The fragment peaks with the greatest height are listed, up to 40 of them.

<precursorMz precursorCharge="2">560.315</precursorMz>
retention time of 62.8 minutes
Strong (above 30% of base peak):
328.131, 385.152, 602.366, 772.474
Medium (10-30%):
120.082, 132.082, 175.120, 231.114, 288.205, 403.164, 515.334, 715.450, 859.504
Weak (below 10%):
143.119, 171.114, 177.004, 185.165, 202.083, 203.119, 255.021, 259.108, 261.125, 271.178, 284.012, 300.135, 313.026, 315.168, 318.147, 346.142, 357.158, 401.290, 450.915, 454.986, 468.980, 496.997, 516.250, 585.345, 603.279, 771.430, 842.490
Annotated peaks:
120.082	imm(F)
143.119	internal-GL-CO
171.114	internal-GL
175.120	y1
202.083	internal-SN
261.125	b2
271.178	y2-NH3
288.205	y2
315.168	internal-LSN
401.290	y3
515.334	y4
585.345	y5-NH3
602.366	y5
715.450	y6
772.474	y7
859.504	y8
Sequence: [Acetyl]-AFSGLSNLLR 99%
Mods: acetylation on the N-terminus
Chemical formula: C50H82N14O15
Cleavages seen: 8 of 9
Measured neutral mass: 1118.615 Da
Order not shown by the fragments: A1-F2

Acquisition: Source organism: Homo sapiens. Proteins were subjected to digestion with trypsin. The spectra were recorded with HCD fragmentation.